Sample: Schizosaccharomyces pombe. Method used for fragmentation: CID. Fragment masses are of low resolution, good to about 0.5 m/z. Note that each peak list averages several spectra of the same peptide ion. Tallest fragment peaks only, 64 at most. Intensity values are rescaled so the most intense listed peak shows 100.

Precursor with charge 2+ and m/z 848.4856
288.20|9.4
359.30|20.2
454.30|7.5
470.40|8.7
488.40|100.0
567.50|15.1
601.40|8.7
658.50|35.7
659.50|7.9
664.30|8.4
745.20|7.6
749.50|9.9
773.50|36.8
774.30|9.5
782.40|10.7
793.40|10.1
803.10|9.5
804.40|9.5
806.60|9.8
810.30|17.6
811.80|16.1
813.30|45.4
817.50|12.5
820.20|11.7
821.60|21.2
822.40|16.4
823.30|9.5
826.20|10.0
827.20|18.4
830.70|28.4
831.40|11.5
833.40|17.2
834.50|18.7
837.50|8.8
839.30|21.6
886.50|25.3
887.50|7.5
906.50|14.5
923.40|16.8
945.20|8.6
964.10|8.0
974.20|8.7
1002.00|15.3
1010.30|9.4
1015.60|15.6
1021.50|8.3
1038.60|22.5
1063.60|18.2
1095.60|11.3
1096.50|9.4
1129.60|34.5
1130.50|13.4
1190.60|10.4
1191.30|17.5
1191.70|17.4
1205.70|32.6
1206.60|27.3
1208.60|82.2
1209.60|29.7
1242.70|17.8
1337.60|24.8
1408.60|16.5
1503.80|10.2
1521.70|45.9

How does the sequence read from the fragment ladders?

At charge 2+, a precursor m/z of 848.4856 gives a neutral mass of 1694.957 Da.

Beginning at water plus a proton (19.018), read the y ions from the C-terminus:
y2 288.20: +269.18 = a gap consistent with L/I + R
y3 359.30: +71.10 = A
y4 488.40: +129.10 = E
y5 601.40: +113.00 = L/I
y6 658.50: +57.10 = G
y7 773.50: +115.00 = D
y8 886.50: +113.00 = L/I
y9 1015.60: +129.10 = E
y10 1129.60: +114.00 = N
y11 1242.70: +113.10 = L/I
Gap from the last y ion to MH+: 453.26 = an unresolved gap

b ladder, starting at 1.007 for a proton, read from the N-terminus:
b ion 454.30: +453.29 = an unresolved gap
b ion 567.50: +113.20 = L/I
b ion 810.30: +242.80 = a gap consistent with D + K/Q, or E + N, or G + W, or R + S
b ion 923.40: +113.10 = L/I
b ion 1038.60: +115.20 = D
b ion 1095.60: +57.00 = G
b ion 1208.60: +113.00 = L/I
b ion 1337.60: +129.00 = E
b ion 1521.70: +184.10 = a gap consistent with A + L/I, or P + S
Last b ion to whole peptide (MH+, less water): 156.25 = R

Joining the ladders at b 1521.70 and y 288.20: 112.93 = L/I

Combined: <gap 453.29>LNELDGLEALR. These steps give only the mass of each gap. Read L as L or I.

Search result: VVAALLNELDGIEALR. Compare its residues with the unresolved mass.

The gap of 453.29 is VVAAL, calculated 453.295.
Peptide mass: 1694.957 Da (calculated).

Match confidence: 99%
Ions assigned:
- 288.20: y2 +LR
- 359.30: y3 +A
- 488.40: y4 +E
- 601.40: y5 +I
- 658.50: y6 +G
- 773.50: y7 +D
- 886.50: y8 +L
- 1015.60: y9 +E
- 1129.60: y10 +N
- 1242.70: y11 +L
- 749.50: y14^2 +AAL
- 454.30: b5
- 567.50: b6 +L
- 810.30: b8 +NE
- 923.40: b9 +L
- 1038.60: b10 +D
- 1095.60: b11 +G
- 1208.60: b12 +I
- 1337.60: b13 +E
- 1521.70: b15 +AL
- 664.30: b7-17
- 793.40: b8-17
- 906.50: b9-17
- 1021.50: b10-17
- 1190.60: b12-18
- 1191.70: b12-17
- 1503.80: b15-18
- 839.30: precursor-18^2
- 659.50: y6 iso1
- 887.50: y8 iso1
- 1096.50: b11 iso1
- 1130.50: y10 iso1
- 1209.60: b12 iso1